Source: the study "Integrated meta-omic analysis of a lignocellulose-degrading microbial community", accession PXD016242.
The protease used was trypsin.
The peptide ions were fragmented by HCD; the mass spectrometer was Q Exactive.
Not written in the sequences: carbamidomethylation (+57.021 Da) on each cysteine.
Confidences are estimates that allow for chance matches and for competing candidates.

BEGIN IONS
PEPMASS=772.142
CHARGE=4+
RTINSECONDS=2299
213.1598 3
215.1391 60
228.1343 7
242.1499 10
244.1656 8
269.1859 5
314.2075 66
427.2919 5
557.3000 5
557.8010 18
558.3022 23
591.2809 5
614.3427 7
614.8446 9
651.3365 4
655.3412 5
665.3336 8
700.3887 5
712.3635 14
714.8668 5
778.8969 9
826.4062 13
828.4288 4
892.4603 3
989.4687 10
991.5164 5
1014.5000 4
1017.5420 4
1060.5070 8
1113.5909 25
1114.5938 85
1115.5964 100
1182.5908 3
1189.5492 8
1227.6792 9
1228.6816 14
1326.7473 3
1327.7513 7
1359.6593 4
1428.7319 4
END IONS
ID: LQTNVYSHAPAFVQVAGIEAYNGPQDAPK
Confidence: confident, 99%
Other candidates: none found
Chemical formula: C139H209N37O43
Calculated mass: 3084.5305 Da
Cleavages seen: 16 of 28
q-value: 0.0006
Order not fixed by the main ion series: L1-Q2, T3-A9, P10-A11, P24-A27, P28-K29
Peaks accounted for: 244.1656 -> y2 | 655.3412 -> y6 | 712.3635 -> y7 | 826.4062 -> y8 | 989.4687 -> y9 | 1060.5070 -> y10 | 1189.5492 -> y11 | 1359.6593 -> y13 | 242.1499 -> b2 | 1014.5000 -> b9 | 1182.5908 -> b11 | 665.3336 -> b12^2+ | 1428.7319 -> b13 | 714.8668 -> b13^2+ | 778.8969 -> b14^2+ | 828.4288 -> b15^2+ | 892.4603 -> b17^2+ | 228.1343 -> internal VAG